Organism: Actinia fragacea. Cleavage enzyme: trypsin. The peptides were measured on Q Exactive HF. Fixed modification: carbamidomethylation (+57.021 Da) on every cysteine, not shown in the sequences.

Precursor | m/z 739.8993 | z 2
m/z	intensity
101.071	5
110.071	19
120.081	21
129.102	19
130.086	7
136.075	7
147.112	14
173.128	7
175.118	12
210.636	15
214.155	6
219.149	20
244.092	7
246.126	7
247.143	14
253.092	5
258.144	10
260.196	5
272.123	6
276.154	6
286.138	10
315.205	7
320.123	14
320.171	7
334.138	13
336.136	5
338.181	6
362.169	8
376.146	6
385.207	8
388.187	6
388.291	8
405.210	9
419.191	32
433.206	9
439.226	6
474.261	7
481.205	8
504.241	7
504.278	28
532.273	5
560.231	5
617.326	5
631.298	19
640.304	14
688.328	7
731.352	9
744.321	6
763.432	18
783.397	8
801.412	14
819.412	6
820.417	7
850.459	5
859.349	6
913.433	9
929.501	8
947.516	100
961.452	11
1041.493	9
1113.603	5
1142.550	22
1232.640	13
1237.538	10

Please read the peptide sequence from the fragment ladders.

With m/z 739.8993 and charge 2+, the precursor has a neutral mass of 1477.784 Da.

The y series is read from the C-terminus and starts from water plus a proton (19.018):
y1 147.112: +128.094 = K
y2 260.196: +113.084 = L/I
y3 388.291: +128.095 = K
y? 763.432: +375.141 = unidentified residues
y? 850.459: +87.027 = S
y? 947.516: +97.057 = P
y? 1232.640: +285.124 = a gap that could be E + R
Subtract the last y ion from the whole peptide (MH+): 246.15 = a gap that could be F + V

The b-ion series, read from the N-terminus, with a start of 1.007 (one proton):
b2 247.143: +246.136 = a gap that could be F + V
b3 362.169: +115.026 = D
b4 419.191: +57.022 = G
b5 532.273: +113.082 = L/I

Reading, N- to C-terminus: {246.136}DGLPS{375.141}KLK (unresolved stretches are given as masses). Leu and Ile weigh the same, so both are written L.

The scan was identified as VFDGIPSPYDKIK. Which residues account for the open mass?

246.136 Da is VF, whose residues add up to 246.137.
375.141 Da is PYD, whose residues add up to 375.143.
Whole peptide: calculated 1477.782 Da, measured 1477.784.

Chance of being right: 0.99
Labelled peaks:
* 120.081 = imm. F
* 129.102 = y1-H2O
* 130.086 = y1-NH3
* 136.075 = imm. Y
* 147.112 = y1
* 219.149 = a2
* 247.143 = b2
* 260.196 = y2
* 286.138 = internal-DGI
* 320.123 = internal-FDG
* 362.169 = b3
* 376.146 = internal-PYD
* 388.291 = y3
* 419.191 = b4
* 433.206 = internal-FDGI
* 474.261 = y8++
* 504.241 = internal-PYDK
* 504.278 = a5
* 532.273 = b5
* 560.231 = internal-PSPYD
* 617.326 = internal-PYDKI
* 688.328 = internal-PSPYDK
* 763.432 = y6
* 850.459 = y7
* 929.501 = y8-H2O
* 947.516 = y8
* 1232.640 = y11